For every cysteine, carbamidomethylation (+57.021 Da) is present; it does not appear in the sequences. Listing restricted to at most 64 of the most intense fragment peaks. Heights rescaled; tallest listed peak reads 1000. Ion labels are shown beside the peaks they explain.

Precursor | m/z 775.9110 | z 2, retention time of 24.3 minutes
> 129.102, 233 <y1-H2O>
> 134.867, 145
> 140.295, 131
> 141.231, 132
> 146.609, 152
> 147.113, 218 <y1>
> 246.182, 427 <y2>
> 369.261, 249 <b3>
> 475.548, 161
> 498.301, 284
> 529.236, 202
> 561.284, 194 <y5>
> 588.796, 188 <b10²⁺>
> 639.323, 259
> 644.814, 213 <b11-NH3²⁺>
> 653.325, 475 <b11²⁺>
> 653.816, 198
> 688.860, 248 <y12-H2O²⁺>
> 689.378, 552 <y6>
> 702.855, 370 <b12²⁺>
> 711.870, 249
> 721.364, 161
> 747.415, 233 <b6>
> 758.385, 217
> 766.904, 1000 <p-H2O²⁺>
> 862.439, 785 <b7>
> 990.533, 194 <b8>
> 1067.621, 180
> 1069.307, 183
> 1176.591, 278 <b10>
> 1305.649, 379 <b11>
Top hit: RLVYTNDKGEEVK, 0.99
PTMs: none
Error: -1.7 ppm
Bonds covered: 7 of 12
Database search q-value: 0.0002
Source protein: Ferredoxin--NADP reductase, chloroplastic (AXG93_3612s1120, A0A176WBD1)
Precursor neutral mass: 1549.807 Da

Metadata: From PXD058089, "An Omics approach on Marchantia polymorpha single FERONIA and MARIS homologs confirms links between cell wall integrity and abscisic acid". The specimen is from Marchantia polymorpha. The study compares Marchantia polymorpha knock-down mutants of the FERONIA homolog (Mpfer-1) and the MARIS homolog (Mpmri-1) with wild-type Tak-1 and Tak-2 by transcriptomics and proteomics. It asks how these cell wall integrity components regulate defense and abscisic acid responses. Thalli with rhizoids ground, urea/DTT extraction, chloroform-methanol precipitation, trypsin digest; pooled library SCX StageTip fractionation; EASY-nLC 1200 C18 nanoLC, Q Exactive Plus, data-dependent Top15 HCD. Conditions of this sample: run type: fraction series; material: thallus with rhizoids; pooled conditions: Tak-1, Tak-2, Mpfer-1, Mpmri-1; extract: strong cation exchange fractionation; fraction: SCX fraction 8. Peptides were produced with trypsin as the protease. Fragmentation by HCD; spectra measured on Q Exactive Plus.